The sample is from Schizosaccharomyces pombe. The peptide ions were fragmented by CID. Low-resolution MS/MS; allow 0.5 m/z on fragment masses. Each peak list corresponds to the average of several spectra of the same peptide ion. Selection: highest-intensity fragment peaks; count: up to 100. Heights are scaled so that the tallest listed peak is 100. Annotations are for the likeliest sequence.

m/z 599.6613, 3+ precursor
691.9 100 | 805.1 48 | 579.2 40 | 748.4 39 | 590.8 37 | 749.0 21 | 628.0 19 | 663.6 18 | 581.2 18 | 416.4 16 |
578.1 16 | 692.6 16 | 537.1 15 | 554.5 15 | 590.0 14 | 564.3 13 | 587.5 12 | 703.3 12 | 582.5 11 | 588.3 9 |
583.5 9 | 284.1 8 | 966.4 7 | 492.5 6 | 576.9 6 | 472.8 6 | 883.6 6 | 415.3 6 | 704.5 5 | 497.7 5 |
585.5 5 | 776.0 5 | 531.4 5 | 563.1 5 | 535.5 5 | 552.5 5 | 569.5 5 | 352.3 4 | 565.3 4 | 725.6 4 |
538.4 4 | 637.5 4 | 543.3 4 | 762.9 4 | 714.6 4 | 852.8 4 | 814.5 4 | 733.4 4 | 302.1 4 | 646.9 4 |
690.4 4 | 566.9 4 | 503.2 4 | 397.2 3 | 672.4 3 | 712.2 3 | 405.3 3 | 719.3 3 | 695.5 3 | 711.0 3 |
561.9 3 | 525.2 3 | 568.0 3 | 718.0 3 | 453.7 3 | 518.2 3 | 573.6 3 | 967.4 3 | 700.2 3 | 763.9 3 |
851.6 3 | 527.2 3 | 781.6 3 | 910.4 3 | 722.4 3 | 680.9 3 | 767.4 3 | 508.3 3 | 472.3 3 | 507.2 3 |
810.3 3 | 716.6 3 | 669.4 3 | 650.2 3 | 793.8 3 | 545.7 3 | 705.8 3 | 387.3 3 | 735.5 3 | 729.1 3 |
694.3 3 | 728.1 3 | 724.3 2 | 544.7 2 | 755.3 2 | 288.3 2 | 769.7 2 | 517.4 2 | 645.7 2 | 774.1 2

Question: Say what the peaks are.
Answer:
mz,ion
703.3,y6+
416.4,y7++ +K
554.5,y9++ +YI
628.0,y10++ +F
663.6,y11++ +A
691.9,y12++ +G
748.4,y13++ +L
805.1,y14++ +L
537.1,y14+++
302.1,b3+ +TSL
415.3,b4+ +L
472.3,b5+ +G
543.3,b6+ +A
690.4,b7+ +F
966.4,b9+ +YI
587.5,b11-H2O++
967.4,b9+ isotope

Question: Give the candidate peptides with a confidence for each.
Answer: TSLLGAFYIKPNYPGR
Posterior probability: 99%

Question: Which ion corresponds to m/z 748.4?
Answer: m/z 748.4, ion y13++, the last 13 residues (LGAFYIKPNYPGR), charge 2+.